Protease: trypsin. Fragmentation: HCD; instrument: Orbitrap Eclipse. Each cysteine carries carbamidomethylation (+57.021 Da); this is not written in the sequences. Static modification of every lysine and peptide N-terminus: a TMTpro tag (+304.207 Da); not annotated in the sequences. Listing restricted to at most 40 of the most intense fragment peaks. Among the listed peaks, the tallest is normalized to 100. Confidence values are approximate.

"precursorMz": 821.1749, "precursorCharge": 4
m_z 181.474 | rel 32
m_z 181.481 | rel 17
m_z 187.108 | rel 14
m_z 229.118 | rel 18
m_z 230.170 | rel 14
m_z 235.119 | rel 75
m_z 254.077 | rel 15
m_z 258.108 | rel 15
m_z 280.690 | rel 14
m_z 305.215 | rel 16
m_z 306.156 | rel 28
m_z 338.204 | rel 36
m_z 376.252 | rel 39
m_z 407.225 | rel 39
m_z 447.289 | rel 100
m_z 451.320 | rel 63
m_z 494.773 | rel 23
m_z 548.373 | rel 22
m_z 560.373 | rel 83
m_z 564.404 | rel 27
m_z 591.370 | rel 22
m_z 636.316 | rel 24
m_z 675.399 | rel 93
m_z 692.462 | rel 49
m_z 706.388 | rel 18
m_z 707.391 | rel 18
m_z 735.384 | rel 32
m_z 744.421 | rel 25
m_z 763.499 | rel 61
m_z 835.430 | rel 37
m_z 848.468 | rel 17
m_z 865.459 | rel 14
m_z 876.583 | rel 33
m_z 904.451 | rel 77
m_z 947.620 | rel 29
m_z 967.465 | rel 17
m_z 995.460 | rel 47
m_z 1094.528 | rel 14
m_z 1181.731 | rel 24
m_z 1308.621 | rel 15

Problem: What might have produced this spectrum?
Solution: AALDCCVVDVQEYSADPHAIAGALK
Est. probability: 0.99

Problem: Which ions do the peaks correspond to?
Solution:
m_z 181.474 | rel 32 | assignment n/a
m_z 181.481 | rel 17 | assignment n/a
m_z 187.108 | rel 14 | assignment n/a
m_z 229.118 | rel 18 | assignment LD internal
m_z 230.170 | rel 14 | assignment n/a
m_z 235.119 | rel 75 | assignment PH internal
m_z 254.077 | rel 15 | assignment n/a
m_z 258.108 | rel 15 | assignment QE internal
m_z 280.690 | rel 14 | assignment n/a
m_z 305.215 | rel 16 | assignment intact tag
m_z 306.156 | rel 28 | assignment PHA internal
m_z 338.204 | rel 36 | assignment n/a
m_z 376.252 | rel 39 | assignment b1
m_z 407.225 | rel 39 | assignment n/a
m_z 447.289 | rel 100 | assignment b2
m_z 451.320 | rel 63 | assignment y1
m_z 494.773 | rel 23 | assignment n/a
m_z 548.373 | rel 22 | assignment n/a
m_z 560.373 | rel 83 | assignment b3
m_z 564.404 | rel 27 | assignment y2
m_z 591.370 | rel 22 | assignment y9^2
m_z 636.316 | rel 24 | assignment n/a
m_z 675.399 | rel 93 | assignment b4
m_z 692.462 | rel 49 | assignment y4
m_z 706.388 | rel 18 | assignment n/a
m_z 707.391 | rel 18 | assignment n/a
m_z 735.384 | rel 32 | assignment n/a
m_z 744.421 | rel 25 | assignment n/a
m_z 763.499 | rel 61 | assignment y5
m_z 835.430 | rel 37 | assignment b5
m_z 848.468 | rel 17 | assignment n/a
m_z 865.459 | rel 14 | assignment y14-NH3^2
m_z 876.583 | rel 33 | assignment y6
m_z 904.451 | rel 77 | assignment n/a
m_z 947.620 | rel 29 | assignment y7
m_z 967.465 | rel 17 | assignment a6
m_z 995.460 | rel 47 | assignment b6
m_z 1094.528 | rel 14 | assignment b7
m_z 1181.731 | rel 24 | assignment y9
m_z 1308.621 | rel 15 | assignment b9